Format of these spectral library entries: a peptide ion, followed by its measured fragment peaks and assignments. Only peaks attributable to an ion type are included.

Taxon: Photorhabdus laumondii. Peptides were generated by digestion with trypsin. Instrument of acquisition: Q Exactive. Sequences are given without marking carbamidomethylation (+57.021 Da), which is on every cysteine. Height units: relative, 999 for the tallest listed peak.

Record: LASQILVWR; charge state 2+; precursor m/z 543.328
m=84.045 i=38 (Imm-Q-NH3)
m=86.097 i=999 (Imm-L/I)
m=101.072 i=104 (Imm-Q)
m=157.134 i=592 (a2)
m=159.077 i=56 (internal AS)
m=159.092 i=26 (Imm-W)
m=175.119 i=181 (y1)
m=185.129 i=543 (b2)
m=188.103 i=20 (internal SQ-CO)
m=198.088 i=45 (internal SQ-H2O)
m=199.181 i=20 (internal IL-CO)
m=216.098 i=393 (internal SQ)
m=227.175 i=30 (internal IL)
m=254.150 i=31 (b3-H2O)
m=269.124 i=37 (internal ASQ-H2O)
m=272.159 i=62 (b3)
m=287.135 i=49 (internal ASQ)
m=311.173 i=29 (internal SQI-H2O)
m=329.182 i=99 (internal SQI)
m=344.172 i=64 (y2-NH3)
m=361.199 i=233 (y2)
m=382.209 i=82 (b4-H2O)
m=400.219 i=90 (b4)
m=442.263 i=62 (y7-H2O++)
m=442.756 i=35 (y7-NH3++)
m=460.267 i=313 (y3)
m=477.780 i=44 (y8-H2O++)
m=485.311 i=25 (a5)
m=513.302 i=48 (b5)
m=573.351 i=668 (y4)
m=686.435 i=584 (y5)
m=797.468 i=69 (y6-NH3)
m=814.494 i=176 (y6)
m=883.522 i=21 (y7-H2O)
m=884.503 i=34 (y7-NH3)
m=901.526 i=633 (y7)
m=972.563 i=232 (y8)
Est. probability: 0.99

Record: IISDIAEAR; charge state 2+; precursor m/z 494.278
m=86.097 i=999 (Imm-L/I)
m=175.119 i=56 (y1)
m=199.181 i=700 (a2)
m=201.124 i=17 (internal IS)
m=227.176 i=150 (b2)
m=246.156 i=103 (y2)
m=314.209 i=13 (b3)
m=316.151 i=25 (internal ISD)
m=375.199 i=19 (y3)
m=429.239 i=27 (b4)
m=446.236 i=91 (y4)
m=559.321 i=155 (y5)
m=674.347 i=65 (y6)
m=743.375 i=14 (y7-H2O)
m=761.379 i=757 (y7)
m=874.464 i=94 (y8)
Est. probability: 0.99

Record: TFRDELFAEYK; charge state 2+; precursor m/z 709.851
m=102.056 i=112 (Imm-E)
m=120.081 i=205 (Imm-F)
m=129.103 i=443 (y1-H2O)
m=130.087 i=281 (y1-NH3)
m=136.076 i=627 (Imm-Y)
m=147.113 i=542 (y1)
m=201.087 i=71 (internal AE)
m=215.139 i=57 (internal EL-CO)
m=221.129 i=105 (a2)
m=243.134 i=90 (internal EL)
m=292.166 i=106 (y2-H2O)
m=310.176 i=834 (y2)
m=405.223 i=34 (b3)
m=421.208 i=121 (y3-H2O)
m=439.218 i=90 (y3)
m=455.229 i=42 (b7++)
m=481.741 i=34 (b8-H2O++)
m=490.746 i=44 (b8++)
m=510.257 i=125 (y4)
m=520.251 i=64 (b4)
m=649.295 i=86 (b5)
m=657.326 i=55 (y5)
m=700.845 i=65 (p-H2O++)
m=762.378 i=179 (b6)
m=770.407 i=49 (y6)
m=881.455 i=63 (a7)
m=899.449 i=30 (y7)
m=909.447 i=225 (b7)
m=952.489 i=82 (a8)
m=980.485 i=299 (b8)
m=1014.483 i=36 (y8)
m=1081.533 i=216 (a9)
m=1109.528 i=999 (b9)
m=1153.559 i=37 (y9-NH3)
m=1244.596 i=112 (a10)
m=1272.590 i=212 (b10)
Est. probability: 0.99